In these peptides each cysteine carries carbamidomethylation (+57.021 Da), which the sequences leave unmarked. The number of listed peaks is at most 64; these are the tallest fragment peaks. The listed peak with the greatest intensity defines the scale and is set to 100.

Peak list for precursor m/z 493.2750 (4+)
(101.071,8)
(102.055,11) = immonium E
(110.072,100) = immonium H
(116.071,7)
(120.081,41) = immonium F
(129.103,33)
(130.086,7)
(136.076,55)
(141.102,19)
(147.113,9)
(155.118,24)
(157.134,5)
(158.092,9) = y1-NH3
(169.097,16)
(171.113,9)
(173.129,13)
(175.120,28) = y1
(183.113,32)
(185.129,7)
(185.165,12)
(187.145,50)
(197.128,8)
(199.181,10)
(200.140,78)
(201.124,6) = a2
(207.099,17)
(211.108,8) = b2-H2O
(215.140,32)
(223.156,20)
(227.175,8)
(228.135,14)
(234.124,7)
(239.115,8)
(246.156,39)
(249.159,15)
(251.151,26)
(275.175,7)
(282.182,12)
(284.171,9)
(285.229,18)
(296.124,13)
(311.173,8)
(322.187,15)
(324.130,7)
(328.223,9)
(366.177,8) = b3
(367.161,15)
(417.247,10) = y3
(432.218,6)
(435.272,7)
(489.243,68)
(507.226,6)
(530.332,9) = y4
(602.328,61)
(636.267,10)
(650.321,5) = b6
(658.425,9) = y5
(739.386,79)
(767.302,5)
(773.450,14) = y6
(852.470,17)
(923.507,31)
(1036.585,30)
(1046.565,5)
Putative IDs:
1. IDHAVNFVISTDKILER (90%)
Modified residues: none; Theoretical neutral mass: 1969.0633 Da; Precursor mass error: +3.9 ppm; Intensity explained: 20%; Cleavages seen: 7 of 16; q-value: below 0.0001; Measured neutral mass: 1969.071 Da; Residues the ladder does not order: I1-H3, A4-N6, F7-T11, L15-E16
Probable co-eluting peptide: NLTIIALHIGGEAR (3+, m/z 493.29): b2 228.135 | y2 246.156 | y4 432.218 | y5 489.243 | y6 602.328 | y7 739.386 | y8 852.470 | y9 923.507 | y10 1036.585

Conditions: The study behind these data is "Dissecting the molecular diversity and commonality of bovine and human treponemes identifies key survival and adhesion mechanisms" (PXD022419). Experimental condition: material: cell pellet. Enzymatic digestion was performed using trypsin. MS instrument: Q Exactive.